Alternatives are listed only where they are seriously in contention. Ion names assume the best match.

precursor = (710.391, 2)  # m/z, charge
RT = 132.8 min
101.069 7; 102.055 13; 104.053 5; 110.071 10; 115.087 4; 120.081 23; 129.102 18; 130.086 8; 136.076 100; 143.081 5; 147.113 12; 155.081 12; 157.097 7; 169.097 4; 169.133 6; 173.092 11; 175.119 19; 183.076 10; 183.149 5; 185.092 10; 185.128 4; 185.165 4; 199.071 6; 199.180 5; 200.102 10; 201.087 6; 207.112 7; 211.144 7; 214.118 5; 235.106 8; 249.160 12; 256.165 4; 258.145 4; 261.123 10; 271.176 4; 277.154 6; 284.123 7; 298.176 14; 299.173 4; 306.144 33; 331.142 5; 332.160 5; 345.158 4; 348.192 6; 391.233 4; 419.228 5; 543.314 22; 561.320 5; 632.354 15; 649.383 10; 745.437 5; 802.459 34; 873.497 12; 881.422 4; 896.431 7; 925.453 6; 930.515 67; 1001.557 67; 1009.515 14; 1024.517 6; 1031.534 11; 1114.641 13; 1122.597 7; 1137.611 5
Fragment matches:
y1 +R	175.119
y4 +C[Carbamidomethyl]IL	561.320
y5 +A	632.354
y6 +I	745.437
y7 +G	802.459
y8 +A	873.497
y9 +G	930.515
y10 +A	1001.557
y11 +L	1114.641
b2 +AA	143.081
b3 +Y	306.144
b4 +L	419.228
y2-NH3	271.176
a2	115.087
a4	391.233
internal LA	185.128
internal AGA	200.102
internal AY-CO	207.112
internal AY	235.106
internal YL-CO	249.160
internal YL	277.154
internal GAGI	299.173
internal IAC[Carbamidomethyl]	345.158
internal AYL	348.192
imm. Y	136.076
Peptide call: AAYLAGAGIAC[Carbamidomethyl]ILR [secure, 99%]
Modifications: carbamidomethylation on C11
Formula: C63H106N18O17S
Theoretical neutral mass: 1418.7704 Da
From protein: Hexokinase (Q26609)
Position in protein: 374-387
Organism: Schistosoma mansoni
Measured neutral mass: 1418.767 Da
Residues the ladder does not order: C11-L13

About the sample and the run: Source organism: Schistosoma mansoni. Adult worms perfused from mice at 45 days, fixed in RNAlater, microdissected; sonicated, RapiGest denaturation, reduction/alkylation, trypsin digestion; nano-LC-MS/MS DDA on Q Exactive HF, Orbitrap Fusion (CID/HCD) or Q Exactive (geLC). The sample: material: male posterior third (back end); time: adult, 45 days after mouse infection; sex: male. The protein sample was treated with trypsin for digestion.